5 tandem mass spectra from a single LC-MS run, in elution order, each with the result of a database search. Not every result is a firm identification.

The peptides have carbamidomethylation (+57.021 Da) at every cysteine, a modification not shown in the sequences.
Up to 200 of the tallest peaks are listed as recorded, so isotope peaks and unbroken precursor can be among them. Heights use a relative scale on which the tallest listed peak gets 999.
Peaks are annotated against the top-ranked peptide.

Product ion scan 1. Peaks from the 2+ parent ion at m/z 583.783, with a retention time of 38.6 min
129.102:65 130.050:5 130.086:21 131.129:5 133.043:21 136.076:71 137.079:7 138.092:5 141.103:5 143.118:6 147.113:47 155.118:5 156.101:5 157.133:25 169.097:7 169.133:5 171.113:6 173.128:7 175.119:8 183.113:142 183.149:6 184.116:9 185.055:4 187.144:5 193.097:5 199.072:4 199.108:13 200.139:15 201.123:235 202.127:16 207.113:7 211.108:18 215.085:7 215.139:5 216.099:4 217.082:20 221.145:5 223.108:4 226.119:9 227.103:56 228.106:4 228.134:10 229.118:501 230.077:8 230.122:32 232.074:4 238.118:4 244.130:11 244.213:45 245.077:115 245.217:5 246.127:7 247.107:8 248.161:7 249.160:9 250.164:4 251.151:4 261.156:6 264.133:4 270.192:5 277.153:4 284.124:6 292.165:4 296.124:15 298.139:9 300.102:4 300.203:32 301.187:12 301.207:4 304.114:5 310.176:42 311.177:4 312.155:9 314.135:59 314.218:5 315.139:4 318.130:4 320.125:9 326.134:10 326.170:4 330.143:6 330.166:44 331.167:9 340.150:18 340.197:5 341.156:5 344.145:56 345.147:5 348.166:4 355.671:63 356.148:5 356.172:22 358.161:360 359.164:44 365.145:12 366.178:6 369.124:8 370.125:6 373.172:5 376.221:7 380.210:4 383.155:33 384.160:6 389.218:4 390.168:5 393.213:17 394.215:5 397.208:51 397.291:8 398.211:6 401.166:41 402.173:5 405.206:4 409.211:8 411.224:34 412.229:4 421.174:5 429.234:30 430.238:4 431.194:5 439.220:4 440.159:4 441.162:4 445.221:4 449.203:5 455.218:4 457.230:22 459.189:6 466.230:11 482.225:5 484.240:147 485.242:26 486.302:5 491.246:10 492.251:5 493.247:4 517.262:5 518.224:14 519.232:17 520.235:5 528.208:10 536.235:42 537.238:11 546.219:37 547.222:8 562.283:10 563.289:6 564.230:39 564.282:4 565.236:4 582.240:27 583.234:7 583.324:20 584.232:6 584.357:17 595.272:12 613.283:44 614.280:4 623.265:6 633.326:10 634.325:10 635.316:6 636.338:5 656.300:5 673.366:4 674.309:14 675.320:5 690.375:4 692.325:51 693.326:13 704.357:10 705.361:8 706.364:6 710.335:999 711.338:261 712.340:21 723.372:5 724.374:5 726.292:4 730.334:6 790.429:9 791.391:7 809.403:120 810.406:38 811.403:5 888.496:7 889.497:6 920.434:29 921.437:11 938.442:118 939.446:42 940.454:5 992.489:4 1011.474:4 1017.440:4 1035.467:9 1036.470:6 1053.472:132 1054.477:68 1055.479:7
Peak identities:
ion	m/z
y1 +K	147.11
y2 +Y	310.18
y3 +S	397.21
y4 +S	484.24
y5 +E	613.28
y6 +P	710.34
y6++	355.67
y7 +V	809.40
y7++	405.21
y8 +E	938.44
y9 +D	1053.47
b2 +LD	229.12
b3 +E	358.16
b4 +V	457.23
y1-H2O	129.10
y1-NH3	130.09
y2-H2O	292.17
y4-H2O	466.23
y5-H2O	595.27
y5-H2O++	298.14
y6-H2O	692.33
y7-H2O	791.39
y8-H2O	920.43
y9-H2O	1035.47
b2-H2O	211.11
b3-H2O	340.15
b4-H2O	439.22
a2	201.12
a3	330.17
a4	429.23
int. ES-H2O	199.07
int. PE-CO	199.11
int. ES	217.08
int. PE	227.10
int. DE	245.08
int. PES-H2O	296.12
int. ESS	304.11
int. PES	314.14
int. DEV-H2O	326.13
int. EVP	326.17
int. DEV	344.15
int. PESS	401.17
int. PESSY	564.23
Imm-Y	136.08
Imm-Y isotope	137.08
a2 isotope	202.13
int. PE isotope	228.11
b2 isotope	230.12
y2 isotope	311.18
int. PES isotope	315.14
a3 isotope	331.17
b3-H2O isotope	341.16
int. DEV isotope	345.15
y6++ isotope	356.17
b3 isotope	359.16
y3 isotope	398.21
int. PESS isotope	402.17
a4 isotope	430.24
y4 isotope	485.24
int. PESSY isotope	565.24
y6-H2O isotope	693.33
y6 isotope	711.34
y6 2nd isotope	712.34
y7 isotope	810.41
y7 2nd isotope	811.40
y8-H2O isotope	921.44
y8 isotope	939.45
y8 2nd isotope	940.45
y9-H2O isotope	1036.47
y9 isotope	1054.48
y9 2nd isotope	1055.48
Interpretation: LDEVPESSYK (prob. 99%)

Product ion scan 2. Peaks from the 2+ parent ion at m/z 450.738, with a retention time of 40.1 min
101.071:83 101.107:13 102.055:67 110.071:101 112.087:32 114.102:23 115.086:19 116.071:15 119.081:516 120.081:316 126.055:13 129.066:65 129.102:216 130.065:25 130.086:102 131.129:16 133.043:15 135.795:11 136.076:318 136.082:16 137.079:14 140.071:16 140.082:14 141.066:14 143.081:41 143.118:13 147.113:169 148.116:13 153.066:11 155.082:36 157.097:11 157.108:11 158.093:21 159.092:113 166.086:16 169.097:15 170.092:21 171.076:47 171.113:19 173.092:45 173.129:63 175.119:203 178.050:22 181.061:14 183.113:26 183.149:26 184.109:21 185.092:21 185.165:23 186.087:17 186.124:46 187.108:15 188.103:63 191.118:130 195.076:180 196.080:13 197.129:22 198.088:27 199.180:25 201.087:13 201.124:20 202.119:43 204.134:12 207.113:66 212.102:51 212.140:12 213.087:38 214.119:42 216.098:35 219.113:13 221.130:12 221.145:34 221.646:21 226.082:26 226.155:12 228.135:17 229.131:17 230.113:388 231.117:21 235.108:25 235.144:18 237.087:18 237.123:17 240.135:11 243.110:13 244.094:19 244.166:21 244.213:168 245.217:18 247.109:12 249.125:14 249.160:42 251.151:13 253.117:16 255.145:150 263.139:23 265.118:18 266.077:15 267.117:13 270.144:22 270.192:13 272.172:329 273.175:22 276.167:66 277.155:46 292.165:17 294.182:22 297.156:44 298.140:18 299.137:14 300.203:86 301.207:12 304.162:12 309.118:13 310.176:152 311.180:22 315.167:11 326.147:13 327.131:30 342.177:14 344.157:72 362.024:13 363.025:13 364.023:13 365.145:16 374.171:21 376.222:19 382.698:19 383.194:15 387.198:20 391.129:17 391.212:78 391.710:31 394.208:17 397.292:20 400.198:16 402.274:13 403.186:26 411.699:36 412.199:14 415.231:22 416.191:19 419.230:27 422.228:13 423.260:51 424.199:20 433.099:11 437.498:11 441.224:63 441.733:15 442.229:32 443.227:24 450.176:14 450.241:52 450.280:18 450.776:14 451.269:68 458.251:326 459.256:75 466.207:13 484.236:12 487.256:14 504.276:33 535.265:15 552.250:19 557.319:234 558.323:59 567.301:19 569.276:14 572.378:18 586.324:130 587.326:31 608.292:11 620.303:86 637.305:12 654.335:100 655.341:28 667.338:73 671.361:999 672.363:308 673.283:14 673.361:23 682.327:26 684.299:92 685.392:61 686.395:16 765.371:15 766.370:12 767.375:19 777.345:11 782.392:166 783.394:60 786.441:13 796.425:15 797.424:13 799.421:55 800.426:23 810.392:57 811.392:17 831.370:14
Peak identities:
ion	m/z
y1 +R	175.12
y2 +P	272.17
y3 +W	458.25
y4 +V	557.32
y5 +N	671.36
y6 +Q	799.42
b2 +TQ	230.11
b3 +N	344.16
b4 +V	443.23
y1-H2O	157.11
y1-NH3	158.09
y2-NH3	255.15
y3-NH3	441.22
y5-NH3	654.34
y6-NH3	782.39
b2-H2O	212.10
b2-NH3	213.09
b3-H2O	326.15
b3-NH3	327.13
a2	202.12
a4	415.23
prec-H2O++	441.73
int. NV-CO	186.12
int. NV	214.12
int. QN	243.11
int. QNV	342.18
int. NVW	400.20
Imm-Q	101.07
Imm-R-NH3	112.09
Imm-W	159.09
b2 isotope	231.12
y2 isotope	273.18
y3-NH3 isotope	442.23
y3 isotope	459.26
y4 isotope	558.32
y5-NH3 isotope	655.34
y5 isotope	672.36
y5 2nd isotope	673.36
y6-NH3 isotope	783.39
y6 isotope	800.43
Interpretation: TQNVWPR (prob. 99%)

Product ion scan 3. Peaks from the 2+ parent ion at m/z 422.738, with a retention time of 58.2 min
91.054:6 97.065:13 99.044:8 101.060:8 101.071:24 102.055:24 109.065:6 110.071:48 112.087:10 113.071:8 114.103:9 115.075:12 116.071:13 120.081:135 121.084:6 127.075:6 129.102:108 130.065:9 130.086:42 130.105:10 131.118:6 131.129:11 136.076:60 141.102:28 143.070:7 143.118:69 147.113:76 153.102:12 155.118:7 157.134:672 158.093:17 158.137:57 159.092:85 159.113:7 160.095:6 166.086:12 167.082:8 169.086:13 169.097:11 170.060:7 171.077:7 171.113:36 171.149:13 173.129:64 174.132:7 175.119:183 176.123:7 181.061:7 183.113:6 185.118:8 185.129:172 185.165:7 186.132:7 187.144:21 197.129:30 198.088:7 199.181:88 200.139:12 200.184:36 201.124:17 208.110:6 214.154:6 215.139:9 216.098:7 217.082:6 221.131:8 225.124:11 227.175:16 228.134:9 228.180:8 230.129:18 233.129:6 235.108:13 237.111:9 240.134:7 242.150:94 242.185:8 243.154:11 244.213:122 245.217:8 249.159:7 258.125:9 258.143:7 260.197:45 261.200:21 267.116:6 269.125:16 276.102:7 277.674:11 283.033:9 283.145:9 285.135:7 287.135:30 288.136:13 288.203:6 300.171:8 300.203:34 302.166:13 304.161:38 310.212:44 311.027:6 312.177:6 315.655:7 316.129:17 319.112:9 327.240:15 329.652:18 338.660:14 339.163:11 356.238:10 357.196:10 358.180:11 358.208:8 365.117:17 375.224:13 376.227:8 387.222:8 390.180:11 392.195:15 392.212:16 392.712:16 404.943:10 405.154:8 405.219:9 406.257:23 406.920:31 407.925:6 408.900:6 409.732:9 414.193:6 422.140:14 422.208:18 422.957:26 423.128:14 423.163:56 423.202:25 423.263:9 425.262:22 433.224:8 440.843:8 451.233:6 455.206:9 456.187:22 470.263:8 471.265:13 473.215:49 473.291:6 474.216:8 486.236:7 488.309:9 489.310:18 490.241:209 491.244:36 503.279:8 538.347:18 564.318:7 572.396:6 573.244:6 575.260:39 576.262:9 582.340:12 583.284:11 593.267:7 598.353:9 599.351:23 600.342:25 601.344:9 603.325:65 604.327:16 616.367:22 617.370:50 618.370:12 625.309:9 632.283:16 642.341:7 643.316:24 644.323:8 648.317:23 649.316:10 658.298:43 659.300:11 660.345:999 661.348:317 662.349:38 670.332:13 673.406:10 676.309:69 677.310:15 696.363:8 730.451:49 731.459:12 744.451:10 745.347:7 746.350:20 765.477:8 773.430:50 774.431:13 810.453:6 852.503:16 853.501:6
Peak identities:
ion	m/z
y1 +R	175.12
y2 +E	304.16
y3 +W	490.24
y4 +L	603.33
y4++	302.17
y5 +G	660.35
y6 +L	773.43
y6++	387.22
b2 +AL	185.13
b3 +G	242.15
y1-NH3	158.09
y2-NH3	287.14
y3-NH3	473.22
y5-H2O	642.34
y5-NH3	643.32
a2	157.13
a3	214.15
int. LG-CO	143.12
int. LG	171.11
int. WE-CO	288.14
int. LW	300.17
int. WE	316.13
int. GLWE	486.24
Imm-E	102.06
Imm-R-NH3	112.09
Imm-W	159.09
a2 isotope	158.14
Imm-W isotope	160.10
y1 isotope	176.12
b2 isotope	186.13
b3 isotope	243.15
y3-NH3 isotope	474.22
y3 isotope	491.24
y4 isotope	604.33
y5-NH3 isotope	644.32
y5 isotope	661.35
y5 2nd isotope	662.35
y6 isotope	774.43
Interpretation: ALGLWER (prob. 99%)

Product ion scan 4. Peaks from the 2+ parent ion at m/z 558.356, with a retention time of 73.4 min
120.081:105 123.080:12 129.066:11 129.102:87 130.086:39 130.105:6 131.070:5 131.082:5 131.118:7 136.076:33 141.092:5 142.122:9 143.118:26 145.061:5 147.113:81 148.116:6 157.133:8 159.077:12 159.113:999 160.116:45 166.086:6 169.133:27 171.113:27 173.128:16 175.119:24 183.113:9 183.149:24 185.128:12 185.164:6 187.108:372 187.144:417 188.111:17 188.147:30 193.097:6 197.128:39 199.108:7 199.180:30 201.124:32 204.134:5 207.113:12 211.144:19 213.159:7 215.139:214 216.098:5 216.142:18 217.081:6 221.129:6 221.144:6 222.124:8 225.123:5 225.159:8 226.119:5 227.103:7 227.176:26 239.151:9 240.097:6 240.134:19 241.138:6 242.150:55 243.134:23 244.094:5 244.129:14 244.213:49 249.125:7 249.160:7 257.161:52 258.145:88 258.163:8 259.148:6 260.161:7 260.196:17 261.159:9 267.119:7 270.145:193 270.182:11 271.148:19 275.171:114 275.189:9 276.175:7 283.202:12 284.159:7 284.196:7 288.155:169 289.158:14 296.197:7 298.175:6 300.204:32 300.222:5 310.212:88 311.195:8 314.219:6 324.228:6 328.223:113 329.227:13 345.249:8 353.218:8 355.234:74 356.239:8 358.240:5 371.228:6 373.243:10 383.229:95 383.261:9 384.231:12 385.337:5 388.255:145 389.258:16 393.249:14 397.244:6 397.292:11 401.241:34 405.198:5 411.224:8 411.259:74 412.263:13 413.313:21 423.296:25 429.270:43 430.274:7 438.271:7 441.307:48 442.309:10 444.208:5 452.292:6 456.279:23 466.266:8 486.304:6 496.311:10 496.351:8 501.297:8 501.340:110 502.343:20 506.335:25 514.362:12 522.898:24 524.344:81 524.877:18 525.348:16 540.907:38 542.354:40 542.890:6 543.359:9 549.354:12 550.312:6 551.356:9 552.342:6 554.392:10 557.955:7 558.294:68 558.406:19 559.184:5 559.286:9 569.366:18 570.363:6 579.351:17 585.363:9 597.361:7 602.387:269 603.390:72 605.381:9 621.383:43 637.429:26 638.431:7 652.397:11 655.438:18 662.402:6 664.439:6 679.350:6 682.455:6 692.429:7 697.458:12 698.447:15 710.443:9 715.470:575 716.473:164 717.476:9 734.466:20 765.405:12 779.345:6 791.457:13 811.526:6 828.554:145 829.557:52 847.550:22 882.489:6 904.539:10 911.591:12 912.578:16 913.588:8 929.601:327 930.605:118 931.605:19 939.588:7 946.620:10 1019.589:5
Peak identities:
ion	m/z
y1 +K	147.11
y2 +Q	275.17
y3 +L	388.26
y4 +L	501.34
y5 +T	602.39
y6 +I	715.47
y6++	358.24
y7 +I	828.55
y8 +T	929.60
b2 +SV	187.11
b3 +T	288.16
b4 +I	401.24
y1-H2O	129.10
y1-NH3	130.09
y2-H2O	257.16
y2-NH3	258.15
y3-NH3	371.23
y5-NH3	585.36
y6-H2O	697.46
y6-NH3	698.45
y7-NH3	811.53
y8-H2O	911.59
y8-NH3	912.58
b3-H2O	270.15
b4-H2O	383.23
b5-H2O	496.31
b6-H2O	597.36
b7-H2O	710.44
a2	159.11
a3	260.16
a4	373.24
prec-H2O++	549.35
int. VT-CO	173.13
int. VT-H2O	183.11
int. TI-CO	187.14
int. TI-H2O	197.13
int. II-CO	199.18
int. VT	201.12
int. TI	215.14
int. II	227.18
int. LQ	242.15
int. TII-H2O	310.21
int. TII	328.22
int. LLQ	355.23
int. TIIT	429.27
int. IITL	441.31
int. TLLQ	456.28
y1-H2O isotope	130.11
y1 isotope	148.12
a2 isotope	160.12
b2 isotope	188.11
int. TI-CO isotope	188.15
int. TI isotope	216.14
y2-H2O isotope	258.16
y2-NH3 isotope	259.15
b3-H2O isotope	271.15
y2 isotope	276.18
b3 isotope	289.16
int. TII isotope	329.23
int. LLQ isotope	356.24
b4-H2O isotope	384.23
y3 isotope	389.26
int. TIIT isotope	430.27
int. IITL isotope	442.31
y4 isotope	502.34
y5 isotope	603.39
y6 isotope	716.47
y6 2nd isotope	717.48
y7 isotope	829.56
y8-NH3 isotope	913.59
y8 isotope	930.61
y8 2nd isotope	931.61
Interpretation: SVTIITLLQK (prob. 99%)

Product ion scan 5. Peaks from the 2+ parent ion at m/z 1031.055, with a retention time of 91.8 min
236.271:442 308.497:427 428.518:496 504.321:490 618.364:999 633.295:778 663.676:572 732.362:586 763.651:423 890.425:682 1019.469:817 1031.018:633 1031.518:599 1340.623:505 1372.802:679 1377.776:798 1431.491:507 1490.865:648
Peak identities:
ion	m/z
y4	504.32
y5 +N	618.36
y12	1377.78
y13 +I	1490.87
Interpretation: ADQQQIDFALSLLNPIFK (prob. 60%)

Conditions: Sample from Entamoeba histolytica HM-1:IMSS. Conditions of this sample: strain: HM-1:IMSS; material: trophozoites; genotype: HA-EhRacM overexpression; treatment: DSP crosslinking; medium: BIS medium; extract: anti-HA co-immunoprecipitation eluate. For digestion, trypsin was used. Analysis was carried out on Orbitrap Fusion Lumos.